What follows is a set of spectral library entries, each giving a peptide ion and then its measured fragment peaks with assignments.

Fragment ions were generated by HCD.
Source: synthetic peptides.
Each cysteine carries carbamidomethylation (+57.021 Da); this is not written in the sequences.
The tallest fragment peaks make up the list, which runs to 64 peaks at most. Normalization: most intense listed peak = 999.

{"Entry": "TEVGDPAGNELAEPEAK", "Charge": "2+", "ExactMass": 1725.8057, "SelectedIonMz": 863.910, "productMz": [129.102, 140.071, 141.102, 147.113, 168.066, 169.097, 185.092, 200.139, 203.103, 213.087, 218.150, 226.119, 227.103, 231.098, 270.109, 272.124, 298.140, 312.157, 329.183, 330.166, 340.161, 341.143, 347.193, 369.177, 383.156, 385.134, 387.187, 426.236, 440.215, 444.245, 452.176, 456.210, 469.204, 484.204, 502.215, 555.278, 565.263, 573.288, 582.288, 604.795, 613.307, 636.299, 644.325, 652.295, 653.323, 670.303, 740.333, 754.356, 757.409, 765.342, 782.368, 825.370, 886.453, 954.416, 1000.496, 1008.465, 1053.484, 1057.516, 1128.554, 1207.592, 1225.606, 1340.631, 1397.654, 1496.723], "y": [25, 24, 29, 32, 28, 44, 40, 28, 371, 34, 170, 24, 52, 999, 22, 190, 70, 31, 19, 111, 56, 24, 23, 29, 21, 29, 33, 34, 32, 720, 30, 21, 87, 64, 102, 92, 33, 121, 59, 23, 328, 39, 182, 23, 46, 30, 19, 29, 121, 62, 149, 19, 58, 37, 46, 25, 19, 187, 77, 25, 478, 34, 104, 29], "ann": ["y1-H2O+", "", "int. PA-CO", "y1+", "", "int. PA", "", "y2-H2O+", "a2+", "b2-H2O+", "y2+", "int. PAG", "int. EP", "b2+", "int. GDP", "int. VGD", "int. AEP", "b3-H2O+", "y3-H2O+", "b3+", "int. PAGN", "int. GDPA", "y3+", "b4-H2O+", "", "", "b4+", "y4-H2O+", "", "y4+", "", "", "int. PAGNE", "b5-H2O+", "b5+", "y5-H2O+", "", "y5+", "int. PAGNEL", "y12-NH3++", "y12++", "", "y6+", "b7-H2O+", "", "b7+", "", "", "y7+", "", "", "", "y8+", "", "y9+", "", "", "y10+", "y11+", "y12-H2O+", "y12+", "y13+", "y14+", "y15+"]}
How sure: 99%

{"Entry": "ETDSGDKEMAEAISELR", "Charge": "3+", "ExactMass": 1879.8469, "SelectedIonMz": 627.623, "productMz": [102.055, 110.071, 120.081, 129.102, 136.076, 140.071, 147.113, 157.133, 158.093, 169.134, 173.092, 173.128, 175.119, 183.149, 185.092, 185.128, 195.077, 197.128, 199.181, 201.086, 201.122, 203.103, 211.144, 212.103, 213.087, 215.139, 217.081, 226.118, 227.176, 244.166, 271.177, 274.188, 282.181, 283.142, 288.203, 298.177, 365.219, 383.234, 417.248, 500.284, 504.279, 511.217, 529.224, 560.304, 617.363, 675.331, 688.399, 728.377, 754.376, 769.399, 772.383, 817.441, 826.315, 843.426, 844.322, 845.347, 888.477, 975.374, 1019.515, 1020.531, 1029.542, 1043.542, 1148.558, 1157.641], "y": [156, 191, 260, 684, 206, 213, 179, 172, 97, 222, 105, 153, 444, 999, 223, 95, 127, 181, 377, 157, 151, 158, 534, 93, 124, 94, 144, 102, 150, 219, 145, 101, 320, 92, 619, 96, 371, 151, 124, 105, 989, 128, 141, 230, 543, 160, 605, 131, 132, 94, 807, 339, 139, 108, 263, 107, 243, 143, 154, 96, 130, 433, 126, 92], "ann": ["a1+", "", "", "", "", "", "", "", "y1-NH3+", "", "", "", "y1+", "", "", "", "", "", "", "", "", "a2+", "", "", "b2-H2O+", "", "", "", "", "", "y2-NH3+", "", "", "", "y2+", "", "", "", "y3+", "", "y4+", "", "", "", "y5+", "", "y6+", "", "", "", "", "y7+", "", "", "b8-H2O+", "", "y8+", "b9-H2O+", "y9+", "", "", "", "y10+", ""]}
How sure: 99%

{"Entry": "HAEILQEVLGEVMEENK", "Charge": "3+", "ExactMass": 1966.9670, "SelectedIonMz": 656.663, "productMz": [120.081, 129.102, 147.113, 171.113, 183.149, 199.180, 201.124, 211.144, 215.138, 229.118, 258.109, 261.156, 267.150, 282.660, 295.144, 300.156, 334.177, 346.689, 372.188, 373.185, 375.202, 390.196, 411.211, 446.749, 451.228, 460.745, 517.287, 519.239, 525.259, 528.278, 545.800, 546.297, 564.314, 592.798, 608.347, 610.324, 625.359, 628.344, 638.342, 647.840, 649.338, 650.273, 651.289, 687.437, 692.370, 705.884, 724.419, 749.350, 762.903, 821.415, 823.409, 828.437, 836.438, 836.938, 878.396, 910.468, 920.484, 935.414, 1033.562, 1048.496, 1071.595, 1103.647, 1147.568, 1219.632], "y": [269, 83, 69, 56, 82, 62, 90, 82, 60, 65, 111, 95, 302, 72, 159, 59, 52, 147, 56, 53, 56, 71, 441, 83, 159, 251, 87, 160, 54, 58, 57, 63, 289, 67, 61, 54, 64, 64, 61, 55, 145, 273, 73, 53, 268, 60, 62, 186, 104, 819, 68, 54, 228, 336, 145, 88, 611, 999, 83, 408, 72, 109, 63, 69], "ann": ["", "y1-H2O+", "y1+", "int. LG", "", "", "int. EV-CO", "", "", "int. EV", "int. QE", "y2+", "", "b5++", "", "int. LGE", "", "b6++", "y3-H2O+", "", "", "y3+", "b7++", "", "b4+", "b8++", "b9++", "y4+", "", "", "b10++", "b5-H2O+", "b5+", "", "", "b11++", "", "", "", "", "", "y5+", "", "", "b6+", "", "", "y6+", "", "b7+", "", "", "", "", "y7+", "", "b8+", "y8+", "b9+", "y9+", "", "", "y10+", "b11+"]}
How sure: 99%

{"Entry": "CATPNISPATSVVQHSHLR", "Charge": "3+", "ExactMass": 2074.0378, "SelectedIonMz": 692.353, "productMz": [101.071, 102.054, 110.071, 120.080, 129.102, 136.076, 147.112, 171.113, 173.092, 175.119, 199.107, 201.124, 204.080, 212.103, 215.139, 217.137, 229.117, 232.075, 234.146, 242.150, 292.128, 325.187, 333.122, 362.172, 379.200, 389.183, 405.213, 412.219, 472.236, 473.209, 490.230, 512.294, 536.280, 575.320, 581.982, 585.307, 586.290, 591.315, 603.315, 609.332, 628.339, 634.812, 646.331, 649.354, 660.338, 666.364, 671.339, 674.345, 683.347, 709.879, 766.420, 777.411, 852.483, 871.969, 876.483, 891.479, 892.486, 1010.552, 1062.586, 1163.640, 1331.729, 1332.714, 1418.788, 1419.770], "y": [108, 129, 200, 201, 437, 291, 210, 174, 221, 242, 168, 147, 340, 412, 171, 143, 113, 434, 119, 137, 343, 280, 540, 172, 142, 164, 108, 162, 135, 109, 999, 131, 114, 155, 111, 152, 105, 105, 667, 139, 119, 174, 118, 264, 154, 556, 108, 182, 248, 427, 149, 222, 730, 526, 251, 131, 179, 134, 205, 137, 482, 352, 133, 122], "ann": ["Q immonium", "", "H immonium", "", "", "", "", "", "", "y1+", "", "", "a2+", "", "", "", "", "b2+", "", "", "", "int. PNI", "b3+", "", "", "", "", "int. PNIS", "", "", "", "y4+", "", "", "", "", "", "", "", "", "", "", "", "y5+", "", "y12++", "", "", "", "y13++", "y14++", "y6+", "", "y16++", "y7+", "", "", "", "y9+", "y10+", "y12+", "", "", ""]}
How sure: 99%